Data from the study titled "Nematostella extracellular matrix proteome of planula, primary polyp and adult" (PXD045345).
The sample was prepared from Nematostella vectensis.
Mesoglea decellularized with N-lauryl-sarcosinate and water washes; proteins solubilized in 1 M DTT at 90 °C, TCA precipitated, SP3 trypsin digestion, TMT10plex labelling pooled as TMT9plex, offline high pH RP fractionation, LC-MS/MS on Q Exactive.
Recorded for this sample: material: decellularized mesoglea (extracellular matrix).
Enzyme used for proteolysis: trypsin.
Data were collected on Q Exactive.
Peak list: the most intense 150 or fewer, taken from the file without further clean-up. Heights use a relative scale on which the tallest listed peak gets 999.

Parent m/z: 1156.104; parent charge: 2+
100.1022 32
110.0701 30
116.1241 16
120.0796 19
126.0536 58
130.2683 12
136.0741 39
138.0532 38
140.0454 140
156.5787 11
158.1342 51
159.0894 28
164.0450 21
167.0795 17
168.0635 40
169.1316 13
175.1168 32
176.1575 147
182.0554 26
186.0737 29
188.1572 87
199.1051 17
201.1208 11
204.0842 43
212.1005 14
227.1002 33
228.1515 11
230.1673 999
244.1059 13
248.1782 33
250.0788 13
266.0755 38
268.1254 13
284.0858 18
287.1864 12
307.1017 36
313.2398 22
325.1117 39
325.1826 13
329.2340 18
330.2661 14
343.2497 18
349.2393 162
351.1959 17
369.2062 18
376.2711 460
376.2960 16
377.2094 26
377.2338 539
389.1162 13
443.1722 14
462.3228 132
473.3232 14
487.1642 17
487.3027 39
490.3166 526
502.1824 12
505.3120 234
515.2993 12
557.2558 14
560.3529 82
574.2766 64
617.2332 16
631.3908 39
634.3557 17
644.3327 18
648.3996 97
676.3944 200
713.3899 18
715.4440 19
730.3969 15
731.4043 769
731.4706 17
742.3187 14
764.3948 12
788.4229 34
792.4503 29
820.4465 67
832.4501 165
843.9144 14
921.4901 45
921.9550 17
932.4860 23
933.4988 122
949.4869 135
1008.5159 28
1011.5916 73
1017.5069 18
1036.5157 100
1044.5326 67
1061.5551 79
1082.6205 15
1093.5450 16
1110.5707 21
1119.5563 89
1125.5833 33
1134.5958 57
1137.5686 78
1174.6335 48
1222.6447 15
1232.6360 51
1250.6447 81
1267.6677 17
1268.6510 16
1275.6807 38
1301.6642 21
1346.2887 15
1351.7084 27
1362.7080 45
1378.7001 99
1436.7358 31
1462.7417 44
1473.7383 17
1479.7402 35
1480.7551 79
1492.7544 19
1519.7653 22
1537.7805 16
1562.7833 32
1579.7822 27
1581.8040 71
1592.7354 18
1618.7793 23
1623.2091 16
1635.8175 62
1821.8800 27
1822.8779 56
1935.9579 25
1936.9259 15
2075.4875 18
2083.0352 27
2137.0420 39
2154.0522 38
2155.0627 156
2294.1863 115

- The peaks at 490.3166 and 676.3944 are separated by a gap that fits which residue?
  Between the peaks lies a gap of 186.0778, matching tryptophan (W), for which the residue mass is 186.0793.

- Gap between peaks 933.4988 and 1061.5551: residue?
  The residue matching the gap of 128.0563 is glutamine (Q), residue mass 128.0586.

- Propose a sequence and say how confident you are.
  (tmt)-FLWGSESTLQTTPEEK(tmt) - 99%

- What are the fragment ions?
  120.0796 [imm(F)], 159.0894 [imm(W)], 199.1051 [TP internal], 227.1002 [PE internal], 230.1673 [whole tag], 244.1059 [WG internal], 349.2393 [a1], 376.2711 [y1], 377.2338 [b1], 462.3228 [a2], 487.3027 [y2-18], 490.3166 [b2], 505.3120 [y2], 634.3557 [y3], 648.3996 [a3], 676.3944 [b3], 713.3899 [y4-18], 731.4043 [y4], 792.4503 [a5], 820.4465 [b5], 832.4501 [y5], 921.4901 [a6], 933.4988 [y6], 949.4869 [b6], 1008.5159 [a7], 1036.5157 [b7], 1044.5326 [y7-17], 1061.5551 [y7], 1119.5563 [b8-18], 1137.5686 [b8], 1174.6335 [y8], 1222.6447 [a9], 1232.6360 [b9-18], 1250.6447 [b9], 1275.6807 [y9], 1362.7080 [y10], 1378.7001 [b10], 1473.7383 [y11-18], 1479.7402 [b11], 1562.7833 [b12-18], 1618.7793 [y13-17], 1635.8175 [y13], 1821.8800 [y14], 1822.8779 [y14 isotope]

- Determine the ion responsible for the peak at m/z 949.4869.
  Assignment for m/z 949.4869: b6, i.e. the first 6 residues (FLWGSE), charge 1+.

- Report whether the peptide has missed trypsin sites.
  Missed cleavages: none.